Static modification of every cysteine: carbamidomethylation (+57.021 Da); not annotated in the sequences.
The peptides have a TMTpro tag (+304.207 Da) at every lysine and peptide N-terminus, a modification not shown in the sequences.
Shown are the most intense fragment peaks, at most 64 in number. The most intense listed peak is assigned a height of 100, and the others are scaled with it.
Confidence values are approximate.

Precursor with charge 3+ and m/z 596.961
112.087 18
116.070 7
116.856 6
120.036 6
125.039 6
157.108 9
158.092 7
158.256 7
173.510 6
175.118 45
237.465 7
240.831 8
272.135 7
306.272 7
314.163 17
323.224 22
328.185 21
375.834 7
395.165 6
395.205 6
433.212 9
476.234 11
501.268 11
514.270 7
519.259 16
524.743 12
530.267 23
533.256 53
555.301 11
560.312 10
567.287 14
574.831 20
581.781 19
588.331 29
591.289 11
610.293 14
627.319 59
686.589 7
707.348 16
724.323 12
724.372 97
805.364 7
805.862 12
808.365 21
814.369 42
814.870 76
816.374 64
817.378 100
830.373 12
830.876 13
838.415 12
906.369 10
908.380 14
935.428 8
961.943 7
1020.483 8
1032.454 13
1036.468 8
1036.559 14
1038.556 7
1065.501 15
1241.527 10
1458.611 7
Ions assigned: y1 175.118; y5 433.212; y6 530.267; y7 627.319; y7++ 314.163; y8 724.372; y9 838.415; y12 1241.527; b5++ 476.234; b6 1065.501; b6++ 533.256; b7++ 581.781; y1-H2O 157.108; y1-NH3 158.092; y3-NH3 272.135; y7-NH3 610.293; y8-NH3 707.348; y10-NH3 935.428; b6-NH3++ 524.743; precursor-NH3+++ 591.289; imm(R-NH3) 112.087
Top candidate: SRECNNPPPSGGGR [0.99]
Modified residues: only the fixed ones; Calculated mass: 1787.8658 Da; Explained intensity: 41%; Bonds covered: 7 of 13; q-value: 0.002; Measured neutral mass: 1787.861 Da; Order not shown by the fragments: S1-R2, E3-N5, S10-G13

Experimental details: Species sampled: Homo sapiens. Protease for the digest: trypsin. Instrument: Orbitrap Exploris 480; fragmentation: HCD.